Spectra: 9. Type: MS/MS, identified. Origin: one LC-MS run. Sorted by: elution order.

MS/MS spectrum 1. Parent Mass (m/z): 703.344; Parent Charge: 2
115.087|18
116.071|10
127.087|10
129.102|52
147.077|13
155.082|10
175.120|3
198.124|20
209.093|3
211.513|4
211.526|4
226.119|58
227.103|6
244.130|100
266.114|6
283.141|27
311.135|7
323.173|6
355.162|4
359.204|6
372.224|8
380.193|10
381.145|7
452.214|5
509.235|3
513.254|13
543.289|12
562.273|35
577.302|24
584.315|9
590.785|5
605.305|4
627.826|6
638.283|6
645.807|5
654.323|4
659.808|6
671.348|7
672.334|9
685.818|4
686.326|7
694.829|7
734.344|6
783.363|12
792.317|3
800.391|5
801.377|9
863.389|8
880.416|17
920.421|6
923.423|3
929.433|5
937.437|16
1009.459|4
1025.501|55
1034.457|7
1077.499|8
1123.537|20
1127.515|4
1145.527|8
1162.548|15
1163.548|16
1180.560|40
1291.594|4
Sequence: PQGPPQQ(+0.98)EGNKPQ (confidence 90%); alternatively PQGPPQ(+0.98)QEGNKPQ (confidence 10%)
These differ only in where the modification sits.
Intensity explained: 64%
Species: Homo sapiens
Marked peaks (best match):
y1 +Q	147.077
y2 +P	244.130
y3 +K	372.224
y5 +GN	543.289
y6 +E	672.334
y7 +Q(+0.98)	801.377
y8 +Q	929.433
y10 +PP	1123.537
y10++	562.273
y11 +G	1180.560
y11++	590.785
b2 +PQ	226.119
b3 +G	283.141
b4 +P	380.193
b6 +PQ	605.305
b7 +Q(+0.98)	734.344
b8 +E	863.389
b9 +G	920.421
b10 +N	1034.457
b11 +K	1162.548
y2-NH3	227.103
y6-H2O	654.323
y7-H2O	783.363
y9-NH3	1009.459
y12-NH3	1291.594
y12-H2O++	645.807
b2-NH3	209.093
b3-NH3	266.114
b11-NH3	1145.527
a2	198.124
prec-NH3++	694.829
internal GP-CO	127.087
internal GP	155.082
internal PPQ	323.173
internal PQQ(+0.98)	355.162
internal PPQQ(+0.98)	452.214
internal PPQQ(+0.98)EG	638.283
b11 13C	1163.548

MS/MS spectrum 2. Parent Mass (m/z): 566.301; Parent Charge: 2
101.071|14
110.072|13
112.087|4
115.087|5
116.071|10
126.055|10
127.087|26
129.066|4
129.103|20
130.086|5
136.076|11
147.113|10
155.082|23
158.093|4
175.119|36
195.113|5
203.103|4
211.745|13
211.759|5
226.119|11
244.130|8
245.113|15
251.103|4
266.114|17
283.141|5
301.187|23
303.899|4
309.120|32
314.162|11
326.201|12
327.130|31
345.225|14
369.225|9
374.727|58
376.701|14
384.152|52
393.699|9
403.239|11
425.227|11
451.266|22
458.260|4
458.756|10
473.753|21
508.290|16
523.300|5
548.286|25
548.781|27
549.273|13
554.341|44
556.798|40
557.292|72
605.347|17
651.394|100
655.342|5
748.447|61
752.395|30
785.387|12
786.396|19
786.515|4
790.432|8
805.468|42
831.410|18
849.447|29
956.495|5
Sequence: (-17.03)-QSQGPPPRPGK (confidence 99%)
Intensity explained: 55%
Species: Homo sapiens
Marked peaks:
y1 +K	147.113
y3 +PG	301.187
y5 +PR	554.341
y6 +P	651.394
y6++	326.201
y7 +P	748.447
y7++	374.727
y8 +G	805.468
y8++	403.239
b3 +(-17.03)-QSQ	327.130
b4 +G	384.152
b8	831.410
y1-H2O	129.103
y1-NH3	130.086
y9-NH3++	458.756
b3-H2O	309.120
prec-H2O++	557.292
internal GP-CO	127.087
internal GP	155.082
internal PP	195.113
internal QGP	283.141
Q immonium	101.071
R-NH3 immonium	112.087

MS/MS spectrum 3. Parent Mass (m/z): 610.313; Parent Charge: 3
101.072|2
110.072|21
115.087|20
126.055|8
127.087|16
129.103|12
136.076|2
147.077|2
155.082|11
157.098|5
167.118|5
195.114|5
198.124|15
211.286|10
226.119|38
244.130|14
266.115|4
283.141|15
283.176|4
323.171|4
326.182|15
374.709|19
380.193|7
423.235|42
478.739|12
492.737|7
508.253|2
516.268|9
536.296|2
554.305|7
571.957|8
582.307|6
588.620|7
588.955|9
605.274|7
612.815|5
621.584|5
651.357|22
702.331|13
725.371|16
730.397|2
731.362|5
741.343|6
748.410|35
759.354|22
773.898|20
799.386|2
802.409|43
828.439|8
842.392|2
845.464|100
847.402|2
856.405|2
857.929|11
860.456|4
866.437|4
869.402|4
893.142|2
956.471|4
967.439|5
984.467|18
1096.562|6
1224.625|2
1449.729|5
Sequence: PQGPPQQGGHPPPPQGRP (confidence 99%)
Intensity explained: 74%
Species: Homo sapiens
Marked peaks:
y5	554.305
y6 +P	651.357
y6++	326.182
y7 +P	748.410
y7++	374.709
y8 +P	845.464
y8++	423.235
y11 +GGH	1096.562
y12 +Q	1224.625
y12++	612.815
y14 +PQ	1449.729
y14++	725.371
y15++ +P	773.898
y15+++	516.268
y16++ +G	802.409
y17++ +Q	866.437
b2 +PQ	226.119
b3 +G	283.141
b4 +P	380.193
b9	847.402
b10 +H	984.467
b10++	492.737
y8-NH3	828.439
y17-NH3++	857.929
b3-NH3	266.115
b10-NH3	967.439
a2	198.124
a10	956.471
internal GP-CO	127.087
internal GP	155.082
internal PP-CO	167.118
internal PP	195.114
internal PPQ	323.171
internal PPQQG	508.253
internal PPQGR	536.296
Q immonium	101.072
H immonium	110.072

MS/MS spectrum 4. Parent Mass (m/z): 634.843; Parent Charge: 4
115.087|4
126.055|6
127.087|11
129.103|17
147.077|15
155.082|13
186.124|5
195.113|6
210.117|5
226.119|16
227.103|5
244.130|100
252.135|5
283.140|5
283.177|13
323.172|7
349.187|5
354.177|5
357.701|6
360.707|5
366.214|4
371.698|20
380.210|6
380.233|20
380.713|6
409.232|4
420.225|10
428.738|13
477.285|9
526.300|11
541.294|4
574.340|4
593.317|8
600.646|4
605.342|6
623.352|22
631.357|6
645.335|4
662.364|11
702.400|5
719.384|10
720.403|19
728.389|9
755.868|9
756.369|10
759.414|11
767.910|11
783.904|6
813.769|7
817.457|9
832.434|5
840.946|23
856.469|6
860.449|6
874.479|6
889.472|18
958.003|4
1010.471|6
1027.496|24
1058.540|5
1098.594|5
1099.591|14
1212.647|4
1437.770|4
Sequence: PPGQPKGPPPPGQPKNGGQPPPGQPK (confidence 90%)
Intensity explained: 43%
Marked peaks:
y5	526.300
y6 +P	623.352
y7 +P	720.403
y7++	360.707
y17++	840.946
y18++ +P	889.472
y18+++	593.317
y25+++	813.769
b2 +PP	195.113
b3 +G	252.135
b6 +QPK	605.342
b7 +G	662.364
b8 +P	759.414
b8++	380.210
b9 +P	856.469
b9++	428.738
y1-H2O	129.103
y16-NH3++	783.904
y17-NH3++	832.434
y20-NH3++	958.003
b7-NH3	645.335
b7-NH3++	323.172
b8-NH3++	371.698
b9-NH3++	420.225
internal PGQ	283.140
internal PKG	283.177
internal GPPP	349.187
internal PKGPP	477.285
internal PKGPPP	574.340

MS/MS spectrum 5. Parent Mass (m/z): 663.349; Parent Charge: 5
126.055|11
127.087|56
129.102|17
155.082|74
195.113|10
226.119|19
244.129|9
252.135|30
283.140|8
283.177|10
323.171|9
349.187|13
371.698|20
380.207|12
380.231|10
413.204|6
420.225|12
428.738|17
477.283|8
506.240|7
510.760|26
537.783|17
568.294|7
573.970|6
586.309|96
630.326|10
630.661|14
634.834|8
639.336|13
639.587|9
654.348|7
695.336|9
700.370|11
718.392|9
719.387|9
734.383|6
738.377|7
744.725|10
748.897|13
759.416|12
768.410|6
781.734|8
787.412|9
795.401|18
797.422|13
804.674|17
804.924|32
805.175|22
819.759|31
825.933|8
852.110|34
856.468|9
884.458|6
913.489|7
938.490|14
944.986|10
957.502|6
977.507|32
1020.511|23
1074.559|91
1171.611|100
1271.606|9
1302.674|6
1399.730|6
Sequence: PPGKPQGPPPQGGNKPQGPPPPGKPQGPPPQGDK (confidence 99%)
Intensity explained: 68%
Marked peaks:
y7	738.377
y8 +G	795.401
y10 +PQ	1020.511
y10++	510.760
y13 +PGK	1302.674
y14 +P	1399.730
y14++	700.370
y15++ +P	748.897
y16++ +P	797.422
y17++ +G	825.933
y19++ +PQ	938.490
y23+++	744.725
y24+++ +Q	787.412
y25+++ +P	819.759
y26+++ +P	852.110
y27+++ +P	884.458
b2 +PP	195.113
b3 +G	252.135
b4 +K	380.231
b5 +P	477.283
b8 +QGP	759.416
b8++	380.207
b9 +P	856.468
b9++	428.738
b15++	719.387
b18+++ +PQG	573.970
b20++ +PP	957.502
y1-H2O	129.102
y2-H2O	244.129
y24-H2O++	1171.611
b7-NH3++	323.171
b8-NH3++	371.698
b9-NH3++	420.225
b23-NH3++	1074.559
internal PG-CO	127.087
internal PG	155.082
internal PQ	226.119
internal PQG	283.140
internal PGK	283.177
internal GPPP	349.187

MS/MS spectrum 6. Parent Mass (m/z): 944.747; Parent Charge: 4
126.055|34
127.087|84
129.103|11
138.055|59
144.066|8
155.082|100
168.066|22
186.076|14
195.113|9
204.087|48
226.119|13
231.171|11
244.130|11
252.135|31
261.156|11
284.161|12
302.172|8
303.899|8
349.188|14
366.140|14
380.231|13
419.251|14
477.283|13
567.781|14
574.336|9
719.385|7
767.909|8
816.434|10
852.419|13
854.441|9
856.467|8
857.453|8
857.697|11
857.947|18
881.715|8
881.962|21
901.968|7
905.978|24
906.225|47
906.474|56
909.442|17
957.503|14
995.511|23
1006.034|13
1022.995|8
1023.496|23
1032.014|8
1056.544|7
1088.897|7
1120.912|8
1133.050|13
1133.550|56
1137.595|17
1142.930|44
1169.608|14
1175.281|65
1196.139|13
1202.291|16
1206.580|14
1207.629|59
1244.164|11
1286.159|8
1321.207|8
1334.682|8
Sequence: GPPPPPGKPQGPPPQGGNKPQGPPPPGKPQGPPPQGDNK picked at isotope +1 (confidence 90%)
Intensity explained: 57%
Species: Homo sapiens
Marked peaks:
y2 +NK	261.156
y8	852.419
y9 +G	909.442
y11++ +PQ	567.781
y17++	854.441
y20++ +PQG	995.511
y26++	1286.159
y27++ +P	1334.682
y35+++	1142.930
y36+++ +P	1175.281
y36++++	881.715
y37+++ +P	1207.629
y37++++	905.978
b2 +GP	155.082
b3 +P	252.135
b4 +P	349.188
b21++	1006.034
b28++	1321.207
y1-H2O	129.103
y2-NH3	244.130
a2	127.087
internal PP	195.113
internal PQ	226.119
internal PPGK	380.231
internal PPPGK	477.283
internal PPPPGK	574.336
y36++++ 13C	881.962
y37++++ 13C	906.225
y37++++ 13C2	906.474

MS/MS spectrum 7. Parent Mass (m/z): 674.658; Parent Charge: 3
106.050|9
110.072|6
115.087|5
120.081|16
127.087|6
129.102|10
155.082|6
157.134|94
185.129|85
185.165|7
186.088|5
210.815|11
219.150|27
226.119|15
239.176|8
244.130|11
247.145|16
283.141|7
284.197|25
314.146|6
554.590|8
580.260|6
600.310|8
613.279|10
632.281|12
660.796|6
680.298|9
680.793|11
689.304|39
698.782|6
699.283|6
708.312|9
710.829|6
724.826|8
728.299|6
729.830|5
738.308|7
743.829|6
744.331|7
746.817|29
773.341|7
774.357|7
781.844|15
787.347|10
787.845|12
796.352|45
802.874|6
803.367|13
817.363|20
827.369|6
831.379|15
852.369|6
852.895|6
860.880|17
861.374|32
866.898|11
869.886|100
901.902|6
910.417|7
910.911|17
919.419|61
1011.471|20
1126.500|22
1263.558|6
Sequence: ALVFVDNHDNQRGHGAGGAS (confidence 99%)
Intensity explained: 70%
Marked peaks:
y1 +S	106.050
y12	1126.500
y13 +H	1263.558
y13++	632.281
y14++ +N	689.304
y15++ +D	746.817
y16++ +V	796.352
y17++ +F	869.886
y17+++	580.260
y18++ +V	919.419
y18+++	613.279
b2 +AL	185.129
b3 +V	284.197
y14-H2O++	680.298
y14-NH3++	680.793
y15-NH3++	738.308
y16-H2O++	787.347
y16-NH3++	787.845
y17-H2O++	860.880
y17-NH3++	861.374
y18-H2O++	910.417
y18-NH3++	910.911
a2	157.134
internal GAG	186.088
internal VF-CO	219.150
internal VF	247.145
H immonium	110.072
F immonium	120.081

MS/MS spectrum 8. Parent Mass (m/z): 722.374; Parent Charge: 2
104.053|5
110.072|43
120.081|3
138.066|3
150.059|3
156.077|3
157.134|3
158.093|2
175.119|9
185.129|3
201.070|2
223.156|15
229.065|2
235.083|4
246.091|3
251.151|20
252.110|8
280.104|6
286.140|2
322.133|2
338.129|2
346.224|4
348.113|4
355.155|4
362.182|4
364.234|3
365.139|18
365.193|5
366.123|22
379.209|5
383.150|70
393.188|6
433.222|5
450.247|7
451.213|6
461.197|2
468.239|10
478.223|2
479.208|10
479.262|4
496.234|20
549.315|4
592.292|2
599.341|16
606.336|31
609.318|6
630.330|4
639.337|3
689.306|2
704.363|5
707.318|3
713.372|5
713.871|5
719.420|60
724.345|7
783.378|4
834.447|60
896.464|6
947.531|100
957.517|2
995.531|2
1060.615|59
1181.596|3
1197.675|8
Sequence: MNHLIDIGVAGFR picked at isotope +1 (confidence 90%)
Intensity explained: 89%
Marked peaks:
y1 +R	175.119
y3 +GF	379.209
y4 +A	450.247
y5 +V	549.315
y6 +G	606.336
y7 +I	719.420
y8 +D	834.447
y9 +I	947.531
y10 +L	1060.615
y11 +H	1197.675
y11++	599.341
b2 +MN	246.091
b3 +H	383.150
b4 +L	496.234
b5 +I	609.318
b6 +D	724.345
y1-NH3	158.093
y3-NH3	362.182
y4-NH3	433.222
b2-NH3	229.065
b3-H2O	365.139
b3-NH3	366.123
b4-H2O	478.223
b4-NH3	479.208
b5-NH3	592.292
b6-NH3	707.318
a3	355.155
a4	468.239
prec-NH3++	713.372
internal HL-CO	223.156
internal HL	251.151
internal NH	252.110
internal DIG	286.140
internal HLI	364.234
internal NHL	365.193
internal HLID	479.262
M immonium	104.053
H immonium	110.072
F immonium	120.081
prec-NH3++ 13C	713.871

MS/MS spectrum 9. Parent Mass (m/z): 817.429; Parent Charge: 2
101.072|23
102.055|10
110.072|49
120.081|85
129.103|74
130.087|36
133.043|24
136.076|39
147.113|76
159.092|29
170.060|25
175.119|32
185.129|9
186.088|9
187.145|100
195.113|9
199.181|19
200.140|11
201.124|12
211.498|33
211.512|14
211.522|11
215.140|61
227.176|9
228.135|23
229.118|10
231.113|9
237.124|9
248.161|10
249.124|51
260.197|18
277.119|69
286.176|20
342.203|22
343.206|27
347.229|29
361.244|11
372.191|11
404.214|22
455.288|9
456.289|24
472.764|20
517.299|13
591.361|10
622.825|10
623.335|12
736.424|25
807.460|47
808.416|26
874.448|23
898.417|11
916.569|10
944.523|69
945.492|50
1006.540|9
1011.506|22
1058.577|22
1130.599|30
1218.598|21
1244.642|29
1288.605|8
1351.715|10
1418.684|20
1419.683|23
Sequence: EFLNWHALFESIK (confidence 90%)
Intensity explained: 53%
Species: Homo sapiens
Marked peaks:
y1 +K	147.113
y2 +I	260.197
y3 +S	347.229
y5 +FE	623.335
y6 +L	736.424
y7 +A	807.460
y8 +H	944.523
y8++	472.764
y9 +W	1130.599
y10 +N	1244.642
y10++	622.825
b2 +EF	277.119
b7	898.417
b8 +L	1011.506
y1-H2O	129.103
y1-NH3	130.087
b3-H2O	372.191
a1	102.055
a2	249.124
prec-H2O++	808.416
internal AL	185.129
internal LN-CO	200.140
internal SI	201.124
internal LN	228.135
H immonium	110.072
F immonium	120.081
W immonium	159.092

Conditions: Organism(s): Homo sapiens. Fragmentation: HCD.